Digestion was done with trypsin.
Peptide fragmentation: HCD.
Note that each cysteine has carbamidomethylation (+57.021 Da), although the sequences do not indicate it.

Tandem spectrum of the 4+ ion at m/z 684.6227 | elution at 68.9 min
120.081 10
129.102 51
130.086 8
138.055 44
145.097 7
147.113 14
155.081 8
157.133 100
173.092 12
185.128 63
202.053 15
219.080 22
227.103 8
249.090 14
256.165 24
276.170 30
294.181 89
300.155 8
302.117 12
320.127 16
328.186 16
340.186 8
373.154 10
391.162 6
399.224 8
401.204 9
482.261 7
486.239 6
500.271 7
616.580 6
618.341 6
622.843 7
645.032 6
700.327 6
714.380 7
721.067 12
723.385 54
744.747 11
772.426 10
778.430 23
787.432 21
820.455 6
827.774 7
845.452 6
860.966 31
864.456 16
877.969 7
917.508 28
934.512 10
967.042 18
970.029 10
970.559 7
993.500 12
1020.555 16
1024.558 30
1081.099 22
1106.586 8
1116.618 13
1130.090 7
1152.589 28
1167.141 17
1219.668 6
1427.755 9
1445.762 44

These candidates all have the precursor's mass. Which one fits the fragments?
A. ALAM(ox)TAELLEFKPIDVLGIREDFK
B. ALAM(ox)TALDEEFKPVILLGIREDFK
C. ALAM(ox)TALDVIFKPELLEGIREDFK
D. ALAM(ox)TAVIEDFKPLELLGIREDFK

It is C, ALAM(ox)TALDVIFKPELLEGIREDFK.

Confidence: near certain, 99%
Annotation: 120.081 is Imm-F; 129.102 is y1-H2O; 130.086 is y1-NH3; 145.097 is internal TA-CO; 147.113 is y1; 155.081 is internal TA-H2O; 157.133 is a2; 173.092 is internal TA; 185.128 is b2; 219.080 is internal AM(ox); 227.103 is internal PE; 249.090 is internal M(ox)T; 256.165 is b3; 276.170 is y2-H2O; 294.181 is y2; 300.155 is internal ALD; 302.117 is internal AM(ox)T-H2O; 320.127 is internal AM(ox)T; 328.186 is internal LDV; 340.186 is internal PEL; 391.162 is internal AM(ox)TA; 399.224 is internal ALDV; 401.204 is internal TALD; 486.239 is b5-H2O; 645.032 is y16^3; 714.380 is y12-H2O^2; 721.067 is y18^3; 723.385 is y12^2; 744.747 is y19^3; 778.430 is y20^3; 787.432 is y13^2; 860.966 is y14^2; 864.456 is y7; 917.508 is y15^2; 967.042 is y16^2; 993.500 is y8; 1024.558 is y17^2; 1081.099 is y18^2; 1106.586 is y9; 1116.618 is y19^2; 1167.141 is y20^2; 1219.668 is y10; 1427.755 is y12-H2O; 1445.762 is y12